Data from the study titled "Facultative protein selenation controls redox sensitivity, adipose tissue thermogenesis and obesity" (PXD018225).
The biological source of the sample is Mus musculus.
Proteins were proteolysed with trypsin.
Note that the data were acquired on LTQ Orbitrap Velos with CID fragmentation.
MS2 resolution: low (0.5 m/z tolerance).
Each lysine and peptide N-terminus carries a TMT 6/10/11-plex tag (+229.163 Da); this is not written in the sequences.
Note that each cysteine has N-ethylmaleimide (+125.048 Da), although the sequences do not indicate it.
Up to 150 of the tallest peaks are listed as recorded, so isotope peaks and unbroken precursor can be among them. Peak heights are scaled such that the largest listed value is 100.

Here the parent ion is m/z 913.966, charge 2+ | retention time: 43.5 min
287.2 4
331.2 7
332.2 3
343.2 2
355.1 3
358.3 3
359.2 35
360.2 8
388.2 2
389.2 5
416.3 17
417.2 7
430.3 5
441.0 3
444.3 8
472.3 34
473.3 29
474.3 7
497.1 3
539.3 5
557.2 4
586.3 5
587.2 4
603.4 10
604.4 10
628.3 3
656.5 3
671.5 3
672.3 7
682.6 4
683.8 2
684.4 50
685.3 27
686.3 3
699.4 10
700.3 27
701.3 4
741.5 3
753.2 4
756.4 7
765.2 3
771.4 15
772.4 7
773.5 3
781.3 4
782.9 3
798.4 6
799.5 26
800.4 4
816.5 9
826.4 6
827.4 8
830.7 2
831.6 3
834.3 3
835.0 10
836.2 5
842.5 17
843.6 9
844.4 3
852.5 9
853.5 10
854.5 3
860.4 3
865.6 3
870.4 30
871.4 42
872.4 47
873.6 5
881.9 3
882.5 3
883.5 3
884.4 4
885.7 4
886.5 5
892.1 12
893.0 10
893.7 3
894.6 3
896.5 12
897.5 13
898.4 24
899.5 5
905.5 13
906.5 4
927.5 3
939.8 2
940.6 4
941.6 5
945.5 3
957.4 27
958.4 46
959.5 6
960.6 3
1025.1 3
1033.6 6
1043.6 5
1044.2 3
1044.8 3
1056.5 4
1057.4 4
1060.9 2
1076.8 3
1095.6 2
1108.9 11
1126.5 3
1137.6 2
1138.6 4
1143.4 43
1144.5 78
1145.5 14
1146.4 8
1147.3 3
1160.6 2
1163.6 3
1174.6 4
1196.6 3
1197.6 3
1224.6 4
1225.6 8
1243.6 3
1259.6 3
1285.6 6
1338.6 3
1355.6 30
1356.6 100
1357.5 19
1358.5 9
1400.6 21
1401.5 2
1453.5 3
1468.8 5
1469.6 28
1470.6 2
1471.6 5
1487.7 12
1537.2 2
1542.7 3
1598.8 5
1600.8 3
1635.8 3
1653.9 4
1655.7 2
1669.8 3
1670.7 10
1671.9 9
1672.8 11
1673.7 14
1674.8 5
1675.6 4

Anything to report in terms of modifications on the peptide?
No, none to report.

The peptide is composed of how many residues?
A total of 13 residues.

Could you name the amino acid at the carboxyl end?
Arginine [R].

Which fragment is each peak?
y_4 603.4
y_6 860.4
y_7 957.4
y_8 1056.5
y_9 1143.4
y_11 1355.6
b_1 359.2
b_2 472.3
b_4 684.4
b_5 771.4
b_6 870.4
b_8 1095.6
b_9 1224.6
y_4-NH3 586.3
y_9-NH3 1126.5
y_11-NH3 1338.6
b_6-H2O 852.5
b_12-NH3 1635.8
a_1 331.2
a_2 444.3
a_9 1196.6
b_1 13C 360.2
b_4 13C 685.3
b_5 13C 772.4

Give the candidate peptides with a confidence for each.
ELPDSVPQECTVR
Chance of being right: 99%

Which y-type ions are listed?
y4, y6, y7, y8, y9 and y11.

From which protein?
Myoferlin (Myof, Q69ZN7), residues 1531 to 1543.